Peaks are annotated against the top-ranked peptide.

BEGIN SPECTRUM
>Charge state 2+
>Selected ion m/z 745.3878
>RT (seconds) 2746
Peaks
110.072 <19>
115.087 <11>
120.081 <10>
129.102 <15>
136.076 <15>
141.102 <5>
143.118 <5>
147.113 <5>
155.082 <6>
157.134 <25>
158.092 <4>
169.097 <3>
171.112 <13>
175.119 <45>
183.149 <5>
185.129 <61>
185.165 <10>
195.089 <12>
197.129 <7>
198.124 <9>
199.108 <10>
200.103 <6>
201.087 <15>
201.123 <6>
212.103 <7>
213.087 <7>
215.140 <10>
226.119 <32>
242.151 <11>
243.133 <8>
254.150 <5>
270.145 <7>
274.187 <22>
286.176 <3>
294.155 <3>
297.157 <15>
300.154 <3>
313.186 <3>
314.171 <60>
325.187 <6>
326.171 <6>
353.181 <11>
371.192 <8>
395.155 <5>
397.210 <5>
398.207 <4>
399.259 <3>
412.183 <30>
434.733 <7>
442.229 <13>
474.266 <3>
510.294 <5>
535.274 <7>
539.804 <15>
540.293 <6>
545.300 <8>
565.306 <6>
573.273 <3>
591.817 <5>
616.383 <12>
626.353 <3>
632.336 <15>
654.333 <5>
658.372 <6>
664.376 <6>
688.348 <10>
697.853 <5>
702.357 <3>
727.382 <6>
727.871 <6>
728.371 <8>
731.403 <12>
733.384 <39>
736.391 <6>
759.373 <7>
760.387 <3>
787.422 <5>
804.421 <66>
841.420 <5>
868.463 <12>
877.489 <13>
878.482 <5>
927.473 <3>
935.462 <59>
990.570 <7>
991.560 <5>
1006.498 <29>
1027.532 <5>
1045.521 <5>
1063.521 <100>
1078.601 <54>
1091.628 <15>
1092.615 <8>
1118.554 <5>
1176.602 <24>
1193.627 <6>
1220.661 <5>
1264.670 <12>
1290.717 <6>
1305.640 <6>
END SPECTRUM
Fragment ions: 175.12 [y1 +R], 274.19 [y2 +V], 474.27 [y4 +AE], 545.30 [y5 +A], 632.34 [y6 +S], 733.38 [y7 +T], 804.42 [y8 +A], 935.46 [y9 +M], 1006.50 [y10 +A], 1063.52 [y11 +G], 1176.60 [y12 +L], 1305.64 [y13 +E], 185.13 [b2 +LA], 314.17 [b3 +E], 158.09 [y1-NH3], 157.13 [a2], 286.18 [a3], 143.12 [int(LG-CO)], 171.11 [int(LG)], 201.09 [int(AE)], 215.14 [int(EL-CO)], 242.15 [int(LGA)], 243.13 [int(EL)], 300.15 [int(ELG)], 371.19 [int(AELG)]
Match: LAELGAMATSAAEVR, 99%
Elemental formula: C62H108N18O22S
Bond coverage: 12 of 14
Source protein: Dihydroorotase (pyrC, Q0RF78)
Residues: 135-149
Protein's organism: Frankia alni
Neutral mass: 1488.761 Da
Order taken from the database: L1-A2, A12-E13

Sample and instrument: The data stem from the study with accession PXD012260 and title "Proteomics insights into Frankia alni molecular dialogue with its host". The sample material stems from Frankia alni ACN14a. Recorded for this sample: strain: ACN14a. Peptides were produced with trypsin as the protease. Acquired on Q Exactive.